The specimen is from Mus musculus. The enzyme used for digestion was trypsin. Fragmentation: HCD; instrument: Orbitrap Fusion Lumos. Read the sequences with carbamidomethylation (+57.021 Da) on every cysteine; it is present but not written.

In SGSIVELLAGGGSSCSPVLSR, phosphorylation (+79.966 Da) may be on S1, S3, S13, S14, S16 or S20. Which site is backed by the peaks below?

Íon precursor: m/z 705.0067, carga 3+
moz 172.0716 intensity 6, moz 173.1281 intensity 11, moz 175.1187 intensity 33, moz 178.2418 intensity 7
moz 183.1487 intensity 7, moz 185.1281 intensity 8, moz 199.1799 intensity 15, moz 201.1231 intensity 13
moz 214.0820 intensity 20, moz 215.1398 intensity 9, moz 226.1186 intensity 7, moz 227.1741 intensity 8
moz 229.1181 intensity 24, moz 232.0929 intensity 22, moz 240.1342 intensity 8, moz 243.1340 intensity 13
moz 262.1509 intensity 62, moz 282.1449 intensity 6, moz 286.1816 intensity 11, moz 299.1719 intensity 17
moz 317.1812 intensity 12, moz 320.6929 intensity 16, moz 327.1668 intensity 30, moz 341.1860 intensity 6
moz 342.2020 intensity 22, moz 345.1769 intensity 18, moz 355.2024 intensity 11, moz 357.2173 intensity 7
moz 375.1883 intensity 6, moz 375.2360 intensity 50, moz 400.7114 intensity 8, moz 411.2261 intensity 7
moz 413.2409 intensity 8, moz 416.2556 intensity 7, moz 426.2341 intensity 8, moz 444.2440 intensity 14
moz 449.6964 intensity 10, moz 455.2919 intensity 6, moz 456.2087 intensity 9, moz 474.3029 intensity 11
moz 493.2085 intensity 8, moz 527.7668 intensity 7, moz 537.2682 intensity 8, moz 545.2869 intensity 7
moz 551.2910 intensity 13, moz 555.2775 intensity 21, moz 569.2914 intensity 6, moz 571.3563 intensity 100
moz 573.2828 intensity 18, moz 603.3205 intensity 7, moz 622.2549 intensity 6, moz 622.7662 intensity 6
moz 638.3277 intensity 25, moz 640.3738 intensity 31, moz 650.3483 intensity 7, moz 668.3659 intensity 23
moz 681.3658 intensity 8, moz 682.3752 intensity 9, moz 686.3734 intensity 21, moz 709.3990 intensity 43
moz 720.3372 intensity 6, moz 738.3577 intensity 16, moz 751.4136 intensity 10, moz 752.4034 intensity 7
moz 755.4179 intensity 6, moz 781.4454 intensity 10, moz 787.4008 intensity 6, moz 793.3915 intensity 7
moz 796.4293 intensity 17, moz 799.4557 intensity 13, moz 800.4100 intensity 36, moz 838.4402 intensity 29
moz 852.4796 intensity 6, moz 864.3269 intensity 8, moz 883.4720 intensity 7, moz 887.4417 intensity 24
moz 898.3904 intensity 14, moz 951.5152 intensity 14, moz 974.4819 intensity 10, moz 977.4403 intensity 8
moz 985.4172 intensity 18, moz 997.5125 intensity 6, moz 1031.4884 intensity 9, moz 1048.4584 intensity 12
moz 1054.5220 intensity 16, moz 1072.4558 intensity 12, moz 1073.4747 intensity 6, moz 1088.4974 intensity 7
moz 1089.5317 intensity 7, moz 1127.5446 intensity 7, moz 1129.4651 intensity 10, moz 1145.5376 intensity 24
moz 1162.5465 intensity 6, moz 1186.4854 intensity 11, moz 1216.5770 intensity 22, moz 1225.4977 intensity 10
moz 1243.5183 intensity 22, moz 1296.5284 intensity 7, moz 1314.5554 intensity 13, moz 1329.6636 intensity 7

A modification at S16 accounts for y7 2+ at 449.6964, y6 at 738.3577 and y7 at 898.3904, whereas one at S14 does not. Putting the modification on S16 matches y6 at 738.3577, y7 at 898.3904 and y8 at 985.4172; putting it on S13 does not. There is a fit between y2 at 262.1509, y3 at 375.2360 and y5 at 571.3563 and S16, and none between y2 at 262.1509, y3 at 375.2360 and y5 at 571.3563 and S20. Localized to S16: SGSIVELLAGGGSSCS(+79.97)PVLSR.

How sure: confident
Assigned peaks: int GGG at 172.0716; int SI-CO at 173.1281; y1 at 175.1187; int LA at 185.1281; int LL-CO at 199.1799; int SI at 201.1231; b3-H2O at 214.0820; int EL-CO at 215.1398; int LL at 227.1741; int VE at 229.1181; b3 at 232.0929; int EL at 243.1340; y2 at 262.1509; y5 2+ at 286.1816; int LAGG at 299.1719; a4 at 317.1812; y6-H3PO4 2+ at 320.6929; b4-H2O at 327.1668; int IVE at 342.2020; b4 at 345.1769; y3 at 375.2360; y7-H3PO4 2+ at 400.7114; b5-H2O at 426.2341; b5 at 444.2440; y7 2+ at 449.6964; y4 at 474.3029; y8 2+ at 493.2085; b6-H2O at 555.2775; y5 at 571.3563; b6 at 573.2828; y12 2+ at 622.2549; y6-H3PO4 at 640.3738; b7-H2O at 668.3659; b7 at 686.3734; y6-H2O at 720.3372; y6 at 738.3577; b8-H2O at 781.4454; b8 at 799.4557; y7-H3PO4 at 800.4100; b9-H2O at 852.4796; y8-H3PO4 at 887.4417; y7 at 898.3904; y9-H3PO4 at 974.4819; y8 at 985.4172; y10-H3PO4 at 1031.4884; y9 at 1072.4558; y11-H3PO4 at 1088.4974; y10 at 1129.4651; y12-H3PO4 at 1145.5376; y11 at 1186.4854; y13-H3PO4 at 1216.5770; y12-H2O at 1225.4977; y12 at 1243.5183; y13-H2O at 1296.5284; y13 at 1314.5554; y14-H3PO4 at 1329.6636